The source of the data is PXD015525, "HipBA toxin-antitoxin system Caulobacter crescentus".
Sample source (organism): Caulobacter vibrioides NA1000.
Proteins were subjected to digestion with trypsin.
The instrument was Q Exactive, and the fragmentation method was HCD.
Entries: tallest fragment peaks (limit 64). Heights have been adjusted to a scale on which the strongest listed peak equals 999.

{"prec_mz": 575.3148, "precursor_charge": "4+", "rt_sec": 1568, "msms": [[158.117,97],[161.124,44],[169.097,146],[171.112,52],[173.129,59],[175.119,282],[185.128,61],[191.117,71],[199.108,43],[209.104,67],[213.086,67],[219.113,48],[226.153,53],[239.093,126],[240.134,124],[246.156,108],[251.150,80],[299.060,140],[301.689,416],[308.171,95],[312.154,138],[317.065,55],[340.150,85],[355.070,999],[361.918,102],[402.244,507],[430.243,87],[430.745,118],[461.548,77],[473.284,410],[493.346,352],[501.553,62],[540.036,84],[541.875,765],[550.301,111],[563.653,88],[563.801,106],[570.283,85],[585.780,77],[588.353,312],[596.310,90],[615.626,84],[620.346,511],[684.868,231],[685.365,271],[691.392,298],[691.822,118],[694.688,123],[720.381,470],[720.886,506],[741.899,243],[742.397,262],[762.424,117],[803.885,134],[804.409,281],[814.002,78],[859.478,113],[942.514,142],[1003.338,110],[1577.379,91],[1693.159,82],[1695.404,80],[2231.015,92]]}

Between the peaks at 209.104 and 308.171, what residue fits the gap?
Gap 99.067: valine (V), residue mass 99.068.

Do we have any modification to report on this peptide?
No, nothing to report.

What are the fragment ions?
[(175.119, "y1"), (402.244, "y4"), (473.284, "y5"), (620.346, "y6"), (691.392, "y7"), (762.424, "y8"), (859.478, "y9"), (430.243, "y9++"), (209.104, "b2"), (308.171, "b3"), (550.301, "b5"), (942.514, "b9"), (563.801, "b11++"), (684.868, "b13++"), (720.381, "b14++"), (240.134, "APA internal"), (685.365, "b13++ isotope"), (720.886, "b14++ isotope")]

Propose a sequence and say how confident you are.
HAVIEAAHLPSLEAPAAFAGAVR (99%)

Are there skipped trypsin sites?
Zero missed sites.

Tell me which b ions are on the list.
b2, b3, b5, b9, b11, b13 and b14.

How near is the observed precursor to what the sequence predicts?
Referenced to the computed m/z of 575.3143, the error is +0.9 ppm.

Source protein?
3-oxoadipate enol-lactonase/4-carboxymuconolactone decarboxylase (CCNA_02494, A0A0H3C984), residues 232 to 254.